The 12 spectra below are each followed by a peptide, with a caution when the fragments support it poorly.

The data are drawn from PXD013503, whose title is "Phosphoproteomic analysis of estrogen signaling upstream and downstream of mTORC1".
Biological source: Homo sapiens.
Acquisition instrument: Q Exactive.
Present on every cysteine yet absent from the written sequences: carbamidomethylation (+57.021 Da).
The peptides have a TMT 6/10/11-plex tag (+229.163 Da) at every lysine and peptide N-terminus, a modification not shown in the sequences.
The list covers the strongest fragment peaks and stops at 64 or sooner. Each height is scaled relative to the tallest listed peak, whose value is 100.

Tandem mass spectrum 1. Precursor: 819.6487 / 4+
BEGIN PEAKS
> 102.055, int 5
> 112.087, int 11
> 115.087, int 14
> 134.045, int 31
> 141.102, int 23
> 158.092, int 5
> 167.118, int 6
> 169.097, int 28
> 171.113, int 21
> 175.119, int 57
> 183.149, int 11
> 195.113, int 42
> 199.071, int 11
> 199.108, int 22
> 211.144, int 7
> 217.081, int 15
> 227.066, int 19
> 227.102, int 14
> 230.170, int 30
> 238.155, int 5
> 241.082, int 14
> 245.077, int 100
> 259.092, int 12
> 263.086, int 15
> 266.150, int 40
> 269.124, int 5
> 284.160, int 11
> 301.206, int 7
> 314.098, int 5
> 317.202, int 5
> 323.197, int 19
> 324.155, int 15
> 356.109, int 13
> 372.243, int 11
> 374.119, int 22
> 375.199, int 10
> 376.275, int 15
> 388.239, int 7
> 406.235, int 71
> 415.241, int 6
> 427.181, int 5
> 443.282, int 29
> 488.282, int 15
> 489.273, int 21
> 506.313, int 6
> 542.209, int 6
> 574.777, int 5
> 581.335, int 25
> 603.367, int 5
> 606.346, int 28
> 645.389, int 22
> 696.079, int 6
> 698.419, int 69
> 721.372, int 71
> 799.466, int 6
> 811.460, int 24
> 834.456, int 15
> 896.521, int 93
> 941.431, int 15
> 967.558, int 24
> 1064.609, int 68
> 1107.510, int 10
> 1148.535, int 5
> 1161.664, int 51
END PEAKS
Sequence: none found

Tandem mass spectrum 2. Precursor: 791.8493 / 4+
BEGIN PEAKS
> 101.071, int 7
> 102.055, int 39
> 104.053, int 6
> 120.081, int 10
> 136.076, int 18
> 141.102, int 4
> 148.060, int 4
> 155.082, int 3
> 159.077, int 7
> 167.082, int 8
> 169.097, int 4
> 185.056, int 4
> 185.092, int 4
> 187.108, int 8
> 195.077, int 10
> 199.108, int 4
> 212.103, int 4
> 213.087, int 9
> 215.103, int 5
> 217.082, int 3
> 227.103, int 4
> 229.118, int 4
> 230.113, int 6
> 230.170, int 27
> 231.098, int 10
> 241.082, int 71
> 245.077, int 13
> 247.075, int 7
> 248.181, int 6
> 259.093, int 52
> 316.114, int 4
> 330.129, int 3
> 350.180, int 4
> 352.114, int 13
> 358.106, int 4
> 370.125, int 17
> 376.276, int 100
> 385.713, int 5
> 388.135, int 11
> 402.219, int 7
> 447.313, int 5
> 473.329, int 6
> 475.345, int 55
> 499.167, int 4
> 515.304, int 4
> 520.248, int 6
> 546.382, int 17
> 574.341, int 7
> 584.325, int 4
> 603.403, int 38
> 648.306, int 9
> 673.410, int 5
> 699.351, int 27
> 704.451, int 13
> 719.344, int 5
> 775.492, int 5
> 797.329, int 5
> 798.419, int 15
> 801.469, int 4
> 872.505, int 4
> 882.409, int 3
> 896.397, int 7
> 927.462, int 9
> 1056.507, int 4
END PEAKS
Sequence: GDLS(ph)DVEEEEEEEMDVDEATGAVK at M+1 (confident)
Fragment ions: 376.276 is y1 | 475.345 is y2 | 546.382 is y3 | 603.403 is y4 | 704.451 is y5 | 775.492 is y6 | 402.219 is b2 | 515.304 is b3 | 797.329 is b5 | 896.397 is b6 | 584.325 is b4-H3PO4 | 699.351 is b5-H3PO4 | 798.419 is b6-H3PO4 | 927.462 is b7-H3PO4 | 1056.507 is b8-H3PO4 | 212.103 is int ATG-H2O | 230.113 is int ATG | 316.114 is int DEA | 330.129 is int DVD | 370.125 is int EEE-H2O | 388.135 is int EEE | 102.055 is Imm-E | 104.053 is Imm-M | 230.170 is intact tag

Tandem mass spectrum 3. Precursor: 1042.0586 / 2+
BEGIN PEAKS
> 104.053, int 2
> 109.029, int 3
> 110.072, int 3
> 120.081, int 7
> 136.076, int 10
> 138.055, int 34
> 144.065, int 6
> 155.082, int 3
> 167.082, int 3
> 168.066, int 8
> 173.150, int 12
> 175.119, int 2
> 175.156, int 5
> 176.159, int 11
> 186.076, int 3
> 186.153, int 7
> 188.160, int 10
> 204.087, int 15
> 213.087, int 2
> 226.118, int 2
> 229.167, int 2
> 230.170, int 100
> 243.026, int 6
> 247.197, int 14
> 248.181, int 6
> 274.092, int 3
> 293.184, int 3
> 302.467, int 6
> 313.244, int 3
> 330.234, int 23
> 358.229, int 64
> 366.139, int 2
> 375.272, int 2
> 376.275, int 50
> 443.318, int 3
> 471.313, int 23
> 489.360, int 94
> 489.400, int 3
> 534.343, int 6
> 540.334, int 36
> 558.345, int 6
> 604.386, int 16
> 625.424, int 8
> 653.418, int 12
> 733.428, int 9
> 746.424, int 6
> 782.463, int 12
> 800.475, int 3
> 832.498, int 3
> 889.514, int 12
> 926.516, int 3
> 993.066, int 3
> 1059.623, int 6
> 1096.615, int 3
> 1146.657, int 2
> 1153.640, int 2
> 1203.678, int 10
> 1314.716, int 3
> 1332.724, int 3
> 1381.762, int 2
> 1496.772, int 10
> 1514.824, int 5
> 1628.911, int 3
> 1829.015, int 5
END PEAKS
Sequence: QLS(ph)LEGSGLGVEDLK (confident)
Fragment ions: 376.275 is y1 | 489.360 is y2 | 604.386 is y3 | 733.428 is y4 | 832.498 is y5 | 889.514 is y6 | 1059.623 is y8 | 1146.657 is y9 | 1203.678 is y10 | 1332.724 is y11 | 358.229 is b1 | 471.313 is b2 | 1314.716 is y11-H2O | 1514.824 is y13-H3PO4 | 540.334 is b3-H3PO4 | 653.418 is b4-H3PO4 | 782.463 is b5-H3PO4 | 926.516 is b7-H3PO4 | 1096.615 is b9-H3PO4 | 1153.640 is b10-H3PO4 | 1381.762 is b12-H3PO4 | 1496.772 is b13-H3PO4 | 330.234 is a1 | 443.318 is a2 | 993.066 is precursor-H3PO4++ | 230.170 is intact tag

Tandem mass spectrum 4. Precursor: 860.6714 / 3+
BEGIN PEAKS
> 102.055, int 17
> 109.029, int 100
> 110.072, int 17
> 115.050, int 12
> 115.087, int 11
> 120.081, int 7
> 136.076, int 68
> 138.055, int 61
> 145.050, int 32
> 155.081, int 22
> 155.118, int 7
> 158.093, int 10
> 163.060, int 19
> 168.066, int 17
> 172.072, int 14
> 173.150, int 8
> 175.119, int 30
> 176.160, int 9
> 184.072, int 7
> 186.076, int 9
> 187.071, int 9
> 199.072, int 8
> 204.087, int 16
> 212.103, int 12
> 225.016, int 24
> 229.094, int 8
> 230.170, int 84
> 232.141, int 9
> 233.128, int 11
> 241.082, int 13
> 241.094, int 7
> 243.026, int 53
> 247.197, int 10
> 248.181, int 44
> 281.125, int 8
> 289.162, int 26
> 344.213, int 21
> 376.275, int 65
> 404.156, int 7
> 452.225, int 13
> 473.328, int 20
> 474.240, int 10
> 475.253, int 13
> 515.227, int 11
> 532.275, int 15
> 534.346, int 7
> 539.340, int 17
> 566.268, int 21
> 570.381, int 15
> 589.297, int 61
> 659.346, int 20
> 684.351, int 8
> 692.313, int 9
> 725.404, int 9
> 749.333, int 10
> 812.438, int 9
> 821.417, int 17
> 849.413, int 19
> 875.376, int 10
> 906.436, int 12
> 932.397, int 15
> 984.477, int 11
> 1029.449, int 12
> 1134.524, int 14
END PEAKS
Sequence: unassigned

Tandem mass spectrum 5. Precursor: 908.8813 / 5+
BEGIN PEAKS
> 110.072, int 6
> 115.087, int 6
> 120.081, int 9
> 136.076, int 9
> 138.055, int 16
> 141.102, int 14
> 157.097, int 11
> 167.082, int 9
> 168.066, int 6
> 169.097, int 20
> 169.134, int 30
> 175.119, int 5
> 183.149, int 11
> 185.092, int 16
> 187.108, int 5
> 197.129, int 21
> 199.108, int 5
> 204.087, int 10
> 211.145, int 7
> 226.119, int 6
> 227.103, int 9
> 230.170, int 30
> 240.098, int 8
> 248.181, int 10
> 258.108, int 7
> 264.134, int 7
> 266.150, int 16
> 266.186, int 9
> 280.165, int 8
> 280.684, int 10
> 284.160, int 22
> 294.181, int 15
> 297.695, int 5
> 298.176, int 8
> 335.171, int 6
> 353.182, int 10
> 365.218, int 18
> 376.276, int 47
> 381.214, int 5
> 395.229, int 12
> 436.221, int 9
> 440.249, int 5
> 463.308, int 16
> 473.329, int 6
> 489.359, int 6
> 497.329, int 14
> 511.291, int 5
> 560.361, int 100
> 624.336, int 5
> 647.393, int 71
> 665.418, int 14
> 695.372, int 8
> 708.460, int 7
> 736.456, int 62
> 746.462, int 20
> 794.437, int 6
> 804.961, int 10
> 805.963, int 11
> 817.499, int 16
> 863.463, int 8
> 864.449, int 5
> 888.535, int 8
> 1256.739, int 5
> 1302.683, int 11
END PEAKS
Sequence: no peptide assigned

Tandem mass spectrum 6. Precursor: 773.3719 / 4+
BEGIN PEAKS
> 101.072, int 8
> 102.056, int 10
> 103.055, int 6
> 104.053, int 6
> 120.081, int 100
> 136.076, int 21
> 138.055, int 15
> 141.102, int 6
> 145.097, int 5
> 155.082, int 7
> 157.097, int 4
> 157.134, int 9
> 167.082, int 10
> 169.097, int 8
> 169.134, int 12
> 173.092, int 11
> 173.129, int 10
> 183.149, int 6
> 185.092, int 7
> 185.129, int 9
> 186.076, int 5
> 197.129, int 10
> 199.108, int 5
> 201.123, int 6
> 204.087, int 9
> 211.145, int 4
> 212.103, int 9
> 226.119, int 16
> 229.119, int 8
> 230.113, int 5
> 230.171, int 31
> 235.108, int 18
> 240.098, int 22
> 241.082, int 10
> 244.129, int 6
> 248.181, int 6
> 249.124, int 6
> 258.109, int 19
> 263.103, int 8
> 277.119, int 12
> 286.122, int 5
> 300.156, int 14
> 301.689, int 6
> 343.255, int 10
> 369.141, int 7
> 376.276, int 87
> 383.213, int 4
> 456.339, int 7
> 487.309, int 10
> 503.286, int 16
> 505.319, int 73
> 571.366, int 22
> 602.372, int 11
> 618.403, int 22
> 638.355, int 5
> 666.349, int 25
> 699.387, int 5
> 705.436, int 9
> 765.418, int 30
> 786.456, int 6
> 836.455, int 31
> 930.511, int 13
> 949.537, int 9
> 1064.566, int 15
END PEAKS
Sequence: none found

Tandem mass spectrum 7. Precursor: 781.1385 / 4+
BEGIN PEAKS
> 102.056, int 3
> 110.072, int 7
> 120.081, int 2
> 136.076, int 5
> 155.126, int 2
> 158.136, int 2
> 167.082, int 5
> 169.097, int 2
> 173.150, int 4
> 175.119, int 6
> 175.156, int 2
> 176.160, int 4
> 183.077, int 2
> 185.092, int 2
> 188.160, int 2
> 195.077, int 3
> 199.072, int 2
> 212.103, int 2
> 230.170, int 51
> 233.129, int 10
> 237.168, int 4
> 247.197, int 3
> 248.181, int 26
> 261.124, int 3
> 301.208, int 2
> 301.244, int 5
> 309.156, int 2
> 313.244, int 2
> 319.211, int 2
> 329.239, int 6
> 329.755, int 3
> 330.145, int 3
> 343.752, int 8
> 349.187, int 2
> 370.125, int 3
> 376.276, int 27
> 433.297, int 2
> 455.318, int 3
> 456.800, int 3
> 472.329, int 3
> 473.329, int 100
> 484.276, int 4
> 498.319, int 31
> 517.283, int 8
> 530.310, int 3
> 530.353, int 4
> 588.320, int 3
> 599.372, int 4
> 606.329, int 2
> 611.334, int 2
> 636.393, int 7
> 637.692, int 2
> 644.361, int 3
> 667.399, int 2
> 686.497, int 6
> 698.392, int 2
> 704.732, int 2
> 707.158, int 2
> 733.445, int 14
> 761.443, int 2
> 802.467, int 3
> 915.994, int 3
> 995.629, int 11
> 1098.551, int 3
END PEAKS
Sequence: no peptide assigned

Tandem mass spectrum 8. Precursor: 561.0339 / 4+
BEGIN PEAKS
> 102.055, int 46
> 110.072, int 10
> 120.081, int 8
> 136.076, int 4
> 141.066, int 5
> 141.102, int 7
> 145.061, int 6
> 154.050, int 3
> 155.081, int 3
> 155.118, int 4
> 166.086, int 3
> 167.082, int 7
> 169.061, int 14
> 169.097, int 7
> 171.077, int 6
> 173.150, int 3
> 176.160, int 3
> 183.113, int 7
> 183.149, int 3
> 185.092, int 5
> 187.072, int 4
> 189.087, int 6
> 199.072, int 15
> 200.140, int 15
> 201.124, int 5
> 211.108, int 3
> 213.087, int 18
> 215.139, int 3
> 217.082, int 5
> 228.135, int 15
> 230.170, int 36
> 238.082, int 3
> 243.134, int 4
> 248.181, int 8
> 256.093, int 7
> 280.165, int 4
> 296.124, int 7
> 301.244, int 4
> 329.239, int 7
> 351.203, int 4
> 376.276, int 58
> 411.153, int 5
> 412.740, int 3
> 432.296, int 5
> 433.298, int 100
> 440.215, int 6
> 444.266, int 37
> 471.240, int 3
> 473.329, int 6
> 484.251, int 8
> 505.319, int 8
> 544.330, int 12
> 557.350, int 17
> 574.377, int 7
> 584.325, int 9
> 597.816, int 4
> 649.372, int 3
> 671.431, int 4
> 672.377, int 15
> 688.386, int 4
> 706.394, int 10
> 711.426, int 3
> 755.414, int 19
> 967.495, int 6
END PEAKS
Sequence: VDIDT(ph)PDINIEGSEGK at M+1 (confident)
Fragment ions: 376.276 is y1 | 433.298 is y2 | 649.372 is y4 | 706.394 is y5 | 329.239 is b1 | 444.266 is b2 | 557.350 is b3 | 672.377 is b4 | 544.330 is y3-H2O | 688.386 is y5-H2O | 755.414 is b5-H3PO4 | 967.495 is b7-H3PO4 | 301.244 is a1 | 145.061 is int GS | 169.061 is int EG-H2O | 185.092 is int PD-CO | 187.072 is int EG | 189.087 is int SE-CO | 199.072 is int SE-H2O | 200.140 is int IN-CO | 213.087 is int PD | 215.139 is int IE-CO | 217.082 is int SE | 228.135 is int IN | 243.134 is int IE | 440.215 is int PDIN | 102.055 is Imm-E | 230.170 is intact tag

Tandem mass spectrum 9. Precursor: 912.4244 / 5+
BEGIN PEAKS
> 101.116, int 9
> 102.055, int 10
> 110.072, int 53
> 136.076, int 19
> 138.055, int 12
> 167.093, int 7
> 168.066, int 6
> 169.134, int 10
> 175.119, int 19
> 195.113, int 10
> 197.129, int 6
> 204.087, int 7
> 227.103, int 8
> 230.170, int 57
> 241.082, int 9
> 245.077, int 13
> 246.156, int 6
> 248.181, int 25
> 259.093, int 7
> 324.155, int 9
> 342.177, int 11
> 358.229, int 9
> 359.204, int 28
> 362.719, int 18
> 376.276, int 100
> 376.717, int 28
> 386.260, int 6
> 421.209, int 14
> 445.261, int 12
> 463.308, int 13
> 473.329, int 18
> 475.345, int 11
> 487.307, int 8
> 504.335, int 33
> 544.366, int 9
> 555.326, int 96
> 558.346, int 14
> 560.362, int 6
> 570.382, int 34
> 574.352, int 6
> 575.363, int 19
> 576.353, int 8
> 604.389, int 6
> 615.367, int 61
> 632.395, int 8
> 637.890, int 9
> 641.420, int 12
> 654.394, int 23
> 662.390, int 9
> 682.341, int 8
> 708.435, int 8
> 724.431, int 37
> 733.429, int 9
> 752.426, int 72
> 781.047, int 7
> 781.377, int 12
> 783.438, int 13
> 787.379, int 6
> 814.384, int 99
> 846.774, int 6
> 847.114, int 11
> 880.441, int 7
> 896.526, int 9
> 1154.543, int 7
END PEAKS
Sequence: no confident match

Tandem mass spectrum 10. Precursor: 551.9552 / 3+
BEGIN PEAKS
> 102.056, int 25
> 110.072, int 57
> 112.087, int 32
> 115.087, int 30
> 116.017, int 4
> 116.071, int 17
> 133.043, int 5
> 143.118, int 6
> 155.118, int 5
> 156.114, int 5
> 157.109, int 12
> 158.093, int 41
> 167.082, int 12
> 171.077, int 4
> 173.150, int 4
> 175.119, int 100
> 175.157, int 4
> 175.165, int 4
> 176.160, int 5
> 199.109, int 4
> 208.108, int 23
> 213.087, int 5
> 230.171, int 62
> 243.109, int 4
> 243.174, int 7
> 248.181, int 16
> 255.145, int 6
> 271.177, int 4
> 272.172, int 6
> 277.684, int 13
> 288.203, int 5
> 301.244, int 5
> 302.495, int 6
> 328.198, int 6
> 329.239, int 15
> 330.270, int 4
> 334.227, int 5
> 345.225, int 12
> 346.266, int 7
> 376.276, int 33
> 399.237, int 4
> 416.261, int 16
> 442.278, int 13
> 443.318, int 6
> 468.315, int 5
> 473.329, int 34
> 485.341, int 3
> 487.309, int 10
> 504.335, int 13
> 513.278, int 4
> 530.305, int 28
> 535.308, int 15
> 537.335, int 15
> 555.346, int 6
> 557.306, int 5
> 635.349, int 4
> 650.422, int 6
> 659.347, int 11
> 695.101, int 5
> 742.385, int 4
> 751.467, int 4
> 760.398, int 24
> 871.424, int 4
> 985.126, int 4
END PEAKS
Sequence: VRS(ph)LETENAGLR (confident)
Fragment ions: 175.119 is y1 | 288.203 is y2 | 345.225 is y3 | 416.261 is y4 | 530.305 is y5 | 659.347 is y6 | 760.398 is y7 | 329.239 is b1 | 485.341 is b2 | 243.174 is b2++ | 157.109 is y1-H2O | 158.093 is y1-NH3 | 271.177 is y2-NH3 | 328.198 is y3-NH3 | 399.237 is y4-NH3 | 513.278 is y5-NH3 | 742.385 is y7-H2O | 871.424 is y8-H2O | 468.315 is b2-NH3 | 277.684 is b3-H3PO4++ | 334.227 is b4-H3PO4++ | 301.244 is a1 | 243.109 is int NAG | 102.056 is Imm-E | 112.087 is Imm-R-NH3 | 230.171 is intact tag

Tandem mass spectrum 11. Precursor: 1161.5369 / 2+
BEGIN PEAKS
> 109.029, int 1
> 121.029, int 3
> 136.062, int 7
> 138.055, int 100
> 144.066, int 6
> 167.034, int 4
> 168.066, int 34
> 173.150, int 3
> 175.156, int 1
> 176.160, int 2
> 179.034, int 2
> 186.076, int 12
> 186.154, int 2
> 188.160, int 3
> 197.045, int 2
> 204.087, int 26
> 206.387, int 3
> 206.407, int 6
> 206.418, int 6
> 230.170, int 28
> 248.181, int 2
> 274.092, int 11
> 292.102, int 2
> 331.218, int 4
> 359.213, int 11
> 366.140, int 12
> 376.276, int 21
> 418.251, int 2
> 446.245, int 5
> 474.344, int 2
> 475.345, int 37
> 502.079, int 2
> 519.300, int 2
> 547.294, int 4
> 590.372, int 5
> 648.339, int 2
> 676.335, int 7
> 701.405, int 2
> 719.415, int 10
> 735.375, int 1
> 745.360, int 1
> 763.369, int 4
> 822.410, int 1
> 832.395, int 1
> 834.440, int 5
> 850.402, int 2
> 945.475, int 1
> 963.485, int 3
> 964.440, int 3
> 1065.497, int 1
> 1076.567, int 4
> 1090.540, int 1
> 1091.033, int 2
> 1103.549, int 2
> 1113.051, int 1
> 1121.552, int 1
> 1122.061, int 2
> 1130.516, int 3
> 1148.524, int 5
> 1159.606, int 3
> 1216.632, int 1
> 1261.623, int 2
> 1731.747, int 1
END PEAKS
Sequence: ESTESSNTT(ph)IEDEDVK (probable)
Fragment ions: 376.276 is y1 | 475.345 is y2 | 590.372 is y3 | 719.415 is y4 | 834.440 is y5 | 963.485 is y6 | 1076.567 is y7 | 359.213 is b1 | 446.245 is b2 | 547.294 is b3 | 676.335 is b4 | 763.369 is b5 | 850.402 is b6 | 964.440 is b7 | 1065.497 is b8 | 701.405 is y4-H2O | 945.475 is y6-H2O | 1159.606 is y8-H3PO4 | 745.360 is b5-H2O | 832.395 is b6-H2O | 1148.524 is b9-H3PO4 | 1261.623 is b10-H3PO4 | 331.218 is a1 | 418.251 is a2 | 519.300 is a3 | 648.339 is a4 | 735.375 is a5 | 822.410 is a6 | 230.170 is intact tag

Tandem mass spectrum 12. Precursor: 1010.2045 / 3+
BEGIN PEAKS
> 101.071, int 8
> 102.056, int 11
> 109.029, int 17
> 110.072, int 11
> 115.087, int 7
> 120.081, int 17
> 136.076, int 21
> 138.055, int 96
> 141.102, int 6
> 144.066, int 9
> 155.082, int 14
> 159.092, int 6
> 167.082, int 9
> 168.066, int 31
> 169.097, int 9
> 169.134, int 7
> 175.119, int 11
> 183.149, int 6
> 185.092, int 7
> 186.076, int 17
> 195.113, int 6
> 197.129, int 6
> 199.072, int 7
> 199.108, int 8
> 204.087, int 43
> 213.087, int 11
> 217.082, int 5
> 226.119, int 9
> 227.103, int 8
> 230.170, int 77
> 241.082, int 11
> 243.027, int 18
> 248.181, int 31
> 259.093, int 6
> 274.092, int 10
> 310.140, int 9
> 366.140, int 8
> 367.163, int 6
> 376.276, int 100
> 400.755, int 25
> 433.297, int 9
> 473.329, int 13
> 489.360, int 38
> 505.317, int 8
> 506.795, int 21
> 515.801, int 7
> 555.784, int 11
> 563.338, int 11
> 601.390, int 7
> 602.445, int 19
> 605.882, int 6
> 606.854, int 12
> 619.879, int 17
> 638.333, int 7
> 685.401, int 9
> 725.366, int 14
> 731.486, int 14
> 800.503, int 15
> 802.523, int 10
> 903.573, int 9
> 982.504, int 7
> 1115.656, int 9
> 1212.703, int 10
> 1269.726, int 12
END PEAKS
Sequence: none found